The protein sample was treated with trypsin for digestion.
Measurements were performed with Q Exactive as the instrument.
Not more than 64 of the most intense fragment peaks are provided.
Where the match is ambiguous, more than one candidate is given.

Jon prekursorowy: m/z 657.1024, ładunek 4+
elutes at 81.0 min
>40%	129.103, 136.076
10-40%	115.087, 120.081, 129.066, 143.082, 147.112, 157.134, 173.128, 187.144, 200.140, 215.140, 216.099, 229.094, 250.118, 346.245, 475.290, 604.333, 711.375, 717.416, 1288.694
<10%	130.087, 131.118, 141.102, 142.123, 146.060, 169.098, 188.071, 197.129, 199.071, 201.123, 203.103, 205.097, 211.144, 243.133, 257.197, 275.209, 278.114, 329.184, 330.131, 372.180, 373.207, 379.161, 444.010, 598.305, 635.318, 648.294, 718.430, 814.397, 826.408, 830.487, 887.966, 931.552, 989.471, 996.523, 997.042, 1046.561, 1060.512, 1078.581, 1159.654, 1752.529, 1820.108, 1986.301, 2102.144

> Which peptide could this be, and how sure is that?
AAITNYSINNFKELDTLIEEAKK, probability 0.99

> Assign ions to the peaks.
129.103 -> y1-18, 136.076 -> immonium Y, 216.099 -> internal-TN, 120.081 -> immonium F, 717.416 -> y6, 604.333 -> y5, 115.087 -> a2, 1288.694 -> y11, 215.140 -> internal-IT, 187.144 -> internal-IT-28, 143.082 -> b2, 173.128 -> internal-SI-28, 250.118 -> internal-NY-28, 147.112 -> y1, 346.245 -> y3, 475.290 -> y4, 200.140 -> internal-AK, 229.094 -> internal-NN, 130.087 -> y1-17, 1046.561 -> y9, 372.180 -> internal-IEE, 243.133 -> internal-EL, 1159.654 -> y10, 275.209 -> y2, 329.184 -> internal-ITN, 197.129 -> internal-IT-18, 379.161 -> internal-TNY, 201.123 -> internal-SI, 996.523 -> y17(2+), 931.552 -> y8, 278.114 -> internal-NY, 887.966 -> y15-17(2+), 257.197 -> y2-18, 330.131 -> internal-EEA, 830.487 -> y7